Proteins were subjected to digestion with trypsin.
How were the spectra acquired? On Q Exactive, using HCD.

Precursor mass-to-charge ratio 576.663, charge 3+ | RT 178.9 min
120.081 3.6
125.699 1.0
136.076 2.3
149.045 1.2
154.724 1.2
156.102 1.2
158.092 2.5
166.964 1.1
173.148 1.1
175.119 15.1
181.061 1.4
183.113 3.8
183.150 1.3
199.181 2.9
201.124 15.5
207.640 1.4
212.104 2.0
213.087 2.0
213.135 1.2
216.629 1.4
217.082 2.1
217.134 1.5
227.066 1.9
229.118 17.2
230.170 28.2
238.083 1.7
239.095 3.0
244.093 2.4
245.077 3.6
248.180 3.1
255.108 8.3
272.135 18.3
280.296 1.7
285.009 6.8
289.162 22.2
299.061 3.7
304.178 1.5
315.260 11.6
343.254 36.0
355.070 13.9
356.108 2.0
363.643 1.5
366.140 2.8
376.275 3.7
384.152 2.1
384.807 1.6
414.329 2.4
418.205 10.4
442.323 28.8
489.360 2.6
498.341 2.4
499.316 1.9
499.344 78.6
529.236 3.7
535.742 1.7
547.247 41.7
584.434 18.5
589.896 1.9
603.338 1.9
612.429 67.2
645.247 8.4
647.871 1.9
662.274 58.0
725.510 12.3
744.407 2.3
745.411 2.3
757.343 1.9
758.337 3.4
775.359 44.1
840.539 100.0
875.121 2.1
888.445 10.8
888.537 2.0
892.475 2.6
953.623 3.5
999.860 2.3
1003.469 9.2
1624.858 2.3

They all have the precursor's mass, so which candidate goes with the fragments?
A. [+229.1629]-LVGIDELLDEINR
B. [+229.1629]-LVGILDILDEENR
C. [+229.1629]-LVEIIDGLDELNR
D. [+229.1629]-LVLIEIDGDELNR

The answer is B.

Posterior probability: 99%
Annotated peaks:
ion	m/z
y1-NH3	158.092
y1	175.119
int(LD-CO)	201.124
int(DE-CO)	217.082
int(DE-H2O)	227.066
int(LD)	229.118
whole tag	230.170
int(EN)	244.093
int(DE)	245.077
y2-NH3	272.135
y2	289.162
a1	315.260
b1	343.254
a2	414.329
y3	418.205
b2	442.323
b3	499.344
y4-H2O	529.236
y4	547.247
a4	584.434
b4	612.429
y5-NH3	645.247
y5	662.274
b5	725.510
y6-H2O	757.343
y6-NH3	758.337
y6	775.359
b6	840.539
y7	888.445
b7	953.623
y8	1003.469